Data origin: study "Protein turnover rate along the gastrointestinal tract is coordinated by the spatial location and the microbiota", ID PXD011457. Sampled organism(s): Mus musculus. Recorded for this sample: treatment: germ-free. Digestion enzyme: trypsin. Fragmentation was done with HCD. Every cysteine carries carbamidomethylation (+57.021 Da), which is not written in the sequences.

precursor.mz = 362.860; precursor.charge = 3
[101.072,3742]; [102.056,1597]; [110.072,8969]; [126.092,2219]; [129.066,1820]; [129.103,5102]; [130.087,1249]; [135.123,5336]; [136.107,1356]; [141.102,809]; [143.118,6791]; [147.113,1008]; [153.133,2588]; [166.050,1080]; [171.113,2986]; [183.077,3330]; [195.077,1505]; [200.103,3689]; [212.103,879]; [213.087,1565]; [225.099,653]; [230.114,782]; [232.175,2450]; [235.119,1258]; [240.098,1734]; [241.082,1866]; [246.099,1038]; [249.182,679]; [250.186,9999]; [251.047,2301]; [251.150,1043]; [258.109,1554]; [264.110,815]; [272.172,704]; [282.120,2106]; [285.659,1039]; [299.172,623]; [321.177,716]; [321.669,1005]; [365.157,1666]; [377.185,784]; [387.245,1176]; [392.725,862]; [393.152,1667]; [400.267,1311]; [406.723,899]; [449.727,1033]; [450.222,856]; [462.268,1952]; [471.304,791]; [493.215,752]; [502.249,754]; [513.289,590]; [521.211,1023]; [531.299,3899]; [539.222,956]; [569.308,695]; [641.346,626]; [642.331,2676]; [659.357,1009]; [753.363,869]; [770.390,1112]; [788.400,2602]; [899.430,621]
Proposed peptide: VAQEQGSHPK[+6.0201] 99%
Molecular formula: C39[13C]6H73N15O16; Protein's organism: Mus musculus; Stretches of unproven order: V1-A2, G6-S7
Peaks accounted for:
y2	250.19
imm H	110.07
a2	143.12
y1-18	135.12
y5	531.30
imm Q	101.07
int. AQ	200.10
b2	171.11
y6-17	642.33
y7	788.40
y1	153.13
y2-18	232.18
int. GSH	282.12
int. QE-18	240.10
imm E	102.06
int. QE	258.11
y1-17	136.11
int. HP	235.12
y3	387.25
y7-18	770.39
y8-18^2	449.73
y6	659.36
y6-17^2	321.67
y8-17^2	450.22
int. GSH-18	264.11
int. QE-28	230.11
y6-18^2	321.18
int. SH	225.10
y6-18	641.35
b3	299.17
y8-17	899.43
y5-18	513.29